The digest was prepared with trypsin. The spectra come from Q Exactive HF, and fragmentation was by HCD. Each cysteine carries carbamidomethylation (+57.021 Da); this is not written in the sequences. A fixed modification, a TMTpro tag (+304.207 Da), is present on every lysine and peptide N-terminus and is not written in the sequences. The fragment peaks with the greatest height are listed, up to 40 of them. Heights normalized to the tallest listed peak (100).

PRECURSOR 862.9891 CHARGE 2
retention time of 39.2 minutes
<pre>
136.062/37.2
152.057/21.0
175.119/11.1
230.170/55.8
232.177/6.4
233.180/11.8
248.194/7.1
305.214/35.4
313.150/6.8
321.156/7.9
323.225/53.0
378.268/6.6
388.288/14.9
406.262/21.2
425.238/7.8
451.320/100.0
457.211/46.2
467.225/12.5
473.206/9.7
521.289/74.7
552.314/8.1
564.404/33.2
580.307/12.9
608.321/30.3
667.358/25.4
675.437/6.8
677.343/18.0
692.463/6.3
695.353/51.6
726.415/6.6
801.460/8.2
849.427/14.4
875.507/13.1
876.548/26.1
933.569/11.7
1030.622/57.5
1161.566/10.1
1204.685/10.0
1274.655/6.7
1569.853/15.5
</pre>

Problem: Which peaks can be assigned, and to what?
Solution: 451.320 -> y1 | 564.404 -> y2 | 692.463 -> y3 | 876.548 -> y5 | 933.569 -> y6 | 1030.622 -> y7 | 1204.685 -> y9 | 406.262 -> b1 | 521.289 -> b2 | 608.321 -> b3 | 695.353 -> b4 | 849.427 -> b6 | 1161.566 -> b9 | 1274.655 -> b10 | 675.437 -> y3-NH3 | 677.343 -> b4-H2O | 378.268 -> a1 | 667.358 -> a4 | 313.150 -> int. PSQ | 467.225 -> int. PGPSQ | 580.307 -> int. PGPSQI | 305.214 -> tag ion

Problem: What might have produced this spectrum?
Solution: TDSSPGPSQIK, secure, 99%

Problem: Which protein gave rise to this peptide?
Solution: Reversion-inducing cysteine-rich protein with Kazal motifs (Reck, Q9Z0J1), residues 171 to 181.